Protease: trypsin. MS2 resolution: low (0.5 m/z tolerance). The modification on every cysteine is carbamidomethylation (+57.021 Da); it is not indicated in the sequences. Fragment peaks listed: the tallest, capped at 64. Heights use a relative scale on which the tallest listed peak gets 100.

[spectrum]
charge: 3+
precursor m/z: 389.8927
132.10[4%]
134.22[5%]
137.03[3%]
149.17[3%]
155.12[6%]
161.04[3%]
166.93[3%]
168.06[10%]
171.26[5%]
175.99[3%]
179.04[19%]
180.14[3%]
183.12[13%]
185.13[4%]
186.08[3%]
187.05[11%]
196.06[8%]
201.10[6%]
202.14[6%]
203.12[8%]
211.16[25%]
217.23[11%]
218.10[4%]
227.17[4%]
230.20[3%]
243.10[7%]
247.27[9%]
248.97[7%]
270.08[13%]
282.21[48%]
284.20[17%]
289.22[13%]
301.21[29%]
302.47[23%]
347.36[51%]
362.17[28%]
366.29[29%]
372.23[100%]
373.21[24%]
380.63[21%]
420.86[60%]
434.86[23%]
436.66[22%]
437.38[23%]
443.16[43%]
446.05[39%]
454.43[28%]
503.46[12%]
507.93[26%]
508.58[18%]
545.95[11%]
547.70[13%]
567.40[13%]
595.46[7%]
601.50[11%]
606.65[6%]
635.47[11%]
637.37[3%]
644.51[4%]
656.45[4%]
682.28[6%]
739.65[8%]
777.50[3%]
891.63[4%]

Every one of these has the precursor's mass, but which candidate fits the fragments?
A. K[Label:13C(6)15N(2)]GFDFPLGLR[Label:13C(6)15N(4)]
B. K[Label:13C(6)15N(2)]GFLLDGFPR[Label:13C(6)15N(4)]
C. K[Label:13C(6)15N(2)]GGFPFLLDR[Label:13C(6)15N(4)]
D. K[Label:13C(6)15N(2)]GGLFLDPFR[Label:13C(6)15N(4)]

B, which is K[Label:13C(6)15N(2)]GFLLDGFPR[Label:13C(6)15N(4)].

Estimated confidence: 0.98
Annotated peaks: y1-NH3 168.06 | b3²⁺ 171.26 | y1 185.13 | y2 282.21 | b5²⁺ 284.20 | y5²⁺ 301.21 | b8-H2O²⁺ 434.86 | b4-NH3 437.38 | b4 454.43 | b5 567.40 | y5 601.50 | b6 682.28